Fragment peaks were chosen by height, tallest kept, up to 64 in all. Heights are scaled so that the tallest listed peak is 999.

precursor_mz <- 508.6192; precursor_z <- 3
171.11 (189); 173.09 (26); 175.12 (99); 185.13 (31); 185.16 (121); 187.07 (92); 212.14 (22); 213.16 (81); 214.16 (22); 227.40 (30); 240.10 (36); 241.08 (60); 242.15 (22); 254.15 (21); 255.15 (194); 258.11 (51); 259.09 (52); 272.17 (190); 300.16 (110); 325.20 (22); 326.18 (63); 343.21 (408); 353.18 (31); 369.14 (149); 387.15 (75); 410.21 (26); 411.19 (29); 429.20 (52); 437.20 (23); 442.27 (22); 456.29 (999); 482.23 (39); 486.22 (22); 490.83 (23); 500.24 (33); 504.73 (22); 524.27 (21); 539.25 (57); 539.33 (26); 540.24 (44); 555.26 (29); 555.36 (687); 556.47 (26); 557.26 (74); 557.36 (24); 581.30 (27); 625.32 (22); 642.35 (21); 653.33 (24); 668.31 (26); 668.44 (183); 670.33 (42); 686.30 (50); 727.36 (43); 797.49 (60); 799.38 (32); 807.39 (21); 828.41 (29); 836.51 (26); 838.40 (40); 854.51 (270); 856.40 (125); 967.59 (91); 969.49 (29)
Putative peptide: GIEEQLGEIVIAPR
Match confidence: 0.99
Calculated monoisotopic mass: 1522.8355 Da; Precursor error: +0.2 ppm; Backbone bonds with an ion: 12 of 13; Organism: Streptococcus pneumoniae; Measured neutral mass: 1522.836 Da
Fragment matches: 171.11 -> b2+; 175.12 -> y1+; 185.13 -> internal IA; 185.16 -> internal IV-CO; 187.07 -> internal GE; 213.16 -> internal IV; 240.10 -> internal EQ-H2O; 241.08 -> internal EE-H2O; 242.15 -> internal QL; 255.15 -> y2-NH3+; 258.11 -> internal EQ; 259.09 -> internal EE; 272.17 -> y2+; 300.16 -> b3+; 325.20 -> y3-H2O+; 326.18 -> y3-NH3+; 343.21 -> y3+; 369.14 -> internal EEQ-H2O; 387.15 -> internal EEQ; 411.19 -> b4-H2O+; 429.20 -> b4+; 456.29 -> y4+; 500.24 -> internal IEEQ; 539.25 -> b5-H2O+; 555.36 -> y5+; 557.26 -> b5+; 642.35 -> a6+; 668.44 -> y6+; 670.33 -> b6+; 727.36 -> b7+; 797.49 -> y7+; 828.41 -> a8+; 836.51 -> y8-H2O+; 854.51 -> y8+; 856.40 -> b8+; 967.59 -> y9+; 969.49 -> b9+

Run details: Source species: Streptococcus pneumoniae D39. The study examines how the conserved streptococcal S protein (Ess) coordinates cell wall repair and modification in Streptococcus pneumoniae. Proteins interacting with the S protein were identified by GFP-Trap pull-down of a GFP-Ess fusion strain compared with a strain expressing GFP alone as a negative control, followed by LC-MS/MS. Recorded for this sample: strain: D39; material: cell lysate; medium: C+Y medium; time: exponential phase (OD600 0.2); extract: GFP-Trap pull-down. Cleaved with trypsin. The instrument used was Orbitrap Exploris 480.